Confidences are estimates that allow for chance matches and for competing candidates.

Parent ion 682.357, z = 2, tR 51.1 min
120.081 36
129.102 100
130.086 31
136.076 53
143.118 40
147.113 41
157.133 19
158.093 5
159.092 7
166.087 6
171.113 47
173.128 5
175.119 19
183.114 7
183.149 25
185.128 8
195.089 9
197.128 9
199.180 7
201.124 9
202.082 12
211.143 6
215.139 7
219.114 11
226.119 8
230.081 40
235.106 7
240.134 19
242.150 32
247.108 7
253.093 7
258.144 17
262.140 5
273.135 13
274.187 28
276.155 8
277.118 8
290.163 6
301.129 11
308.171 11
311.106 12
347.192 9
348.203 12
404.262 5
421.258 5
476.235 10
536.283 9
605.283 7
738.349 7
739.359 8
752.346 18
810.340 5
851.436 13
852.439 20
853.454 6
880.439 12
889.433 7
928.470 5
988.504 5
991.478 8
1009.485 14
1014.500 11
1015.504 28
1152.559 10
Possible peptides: {"GLAIEKFEEAEK": "99%"}
Formula: C61H98N14O21
Intensity explained: 43%
Protein match: AAA-ATPase-like domain-containing protein (TDE_2519, Q73JW8)
Position in protein: 71-82
Observed mass: 1362.699 Da
Residues the ladder does not order: G1-L2
Assignments: y1 = 147.113, y2 = 276.155, y3 = 347.192, y4 = 476.235, y5 = 605.283, y6 = 752.346, y7 = 880.439, y8 = 1009.485, b2 = 171.113, b3 = 242.150, y1-H2O = 129.102, y1-NH3 = 130.086, y2-H2O = 258.144, y8-H2O = 991.478, a2 = 143.118, immonium F = 120.081

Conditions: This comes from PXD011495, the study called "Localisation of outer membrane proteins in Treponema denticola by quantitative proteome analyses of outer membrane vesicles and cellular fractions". Derived from Treponema denticola ATCC 35405. Sample conditions: strain: ATCC 35405. Proteins were digested with trypsin. Tandem mass spectra were obtained on Q Exactive.